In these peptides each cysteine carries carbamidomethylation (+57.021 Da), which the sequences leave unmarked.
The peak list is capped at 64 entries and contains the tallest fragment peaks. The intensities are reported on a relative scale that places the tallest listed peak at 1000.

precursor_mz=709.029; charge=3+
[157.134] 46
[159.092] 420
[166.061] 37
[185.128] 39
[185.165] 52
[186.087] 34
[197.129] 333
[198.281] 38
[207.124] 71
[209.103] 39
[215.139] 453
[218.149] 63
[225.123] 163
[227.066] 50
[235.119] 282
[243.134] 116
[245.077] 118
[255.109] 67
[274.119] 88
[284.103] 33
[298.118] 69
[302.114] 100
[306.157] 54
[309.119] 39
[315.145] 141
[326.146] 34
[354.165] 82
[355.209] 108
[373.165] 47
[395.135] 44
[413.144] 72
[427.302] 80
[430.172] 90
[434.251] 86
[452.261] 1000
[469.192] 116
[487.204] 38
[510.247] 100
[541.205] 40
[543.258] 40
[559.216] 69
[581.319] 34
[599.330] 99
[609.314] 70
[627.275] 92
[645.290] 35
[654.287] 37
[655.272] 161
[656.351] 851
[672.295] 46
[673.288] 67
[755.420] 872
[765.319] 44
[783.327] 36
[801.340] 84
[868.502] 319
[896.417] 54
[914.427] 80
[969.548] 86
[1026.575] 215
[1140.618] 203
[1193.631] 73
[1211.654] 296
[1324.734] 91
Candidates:
* ELEDWQIANGTIVGFPHAK | 99%
Modifications: none
Calculated monoisotopic mass: 2124.0640 Da
Share of listed intensity explained: 84%
Cleavages seen: 15 of 18
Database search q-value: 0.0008
Source protein: Glutamate dehydrogenase (G4LYZ1)
Residues: 322-340
Species: Schistosoma mansoni
Fragment annotation:
[157.134] 46 = internal IA-28
[159.092] 420 = Imm-W
[166.061] 37 = n/a
[185.128] 39 = internal IA
[185.165] 52 = n/a
[186.087] 34 = internal AN
[197.129] 333 = n/a
[198.281] 38 = n/a
[207.124] 71 = internal PH-28
[209.103] 39 = internal HA
[215.139] 453 = a2
[218.149] 63 = y2
[225.123] 163 = b2-18
[227.066] 50 = internal ED-18
[235.119] 282 = internal PH
[243.134] 116 = b2
[245.077] 118 = internal ED
[255.109] 67 = n/a
[274.119] 88 = internal DW-28
[284.103] 33 = n/a
[298.118] 69 = n/a
[302.114] 100 = internal DW
[306.157] 54 = internal PHA
[309.119] 39 = n/a
[315.145] 141 = internal WQ
[326.146] 34 = n/a
[354.165] 82 = b3-18
[355.209] 108 = y3
[373.165] 47 = n/a
[395.135] 44 = n/a
[413.144] 72 = n/a
[427.302] 80 = n/a
[430.172] 90 = internal DWQ
[434.251] 86 = y4-18
[452.261] 1000 = y4
[469.192] 116 = b4-18
[487.204] 38 = b4
[510.247] 100 = n/a
[541.205] 40 = n/a
[543.258] 40 = internal DWQI
[559.216] 69 = internal EDWQ
[581.319] 34 = n/a
[599.330] 99 = y5
[609.314] 70 = n/a
[627.275] 92 = n/a
[645.290] 35 = a5
[654.287] 37 = n/a
[655.272] 161 = b5-18
[656.351] 851 = y6
[672.295] 46 = n/a
[673.288] 67 = b5
[755.420] 872 = y7
[765.319] 44 = n/a
[783.327] 36 = b6-18
[801.340] 84 = b6
[868.502] 319 = y8
[896.417] 54 = b7-18
[914.427] 80 = b7
[969.548] 86 = y9
[1026.575] 215 = y10
[1140.618] 203 = y11
[1193.631] 73 = y12-18
[1211.654] 296 = y12
[1324.734] 91 = y13

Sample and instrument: The material is from Schistosoma mansoni. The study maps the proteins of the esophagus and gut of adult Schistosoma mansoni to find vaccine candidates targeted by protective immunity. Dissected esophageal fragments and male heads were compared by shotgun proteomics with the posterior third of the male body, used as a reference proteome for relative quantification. Recorded for this sample: material: esophageal fragment; time: adult, 45 days after mouse infection. Proteins were digested with trypsin.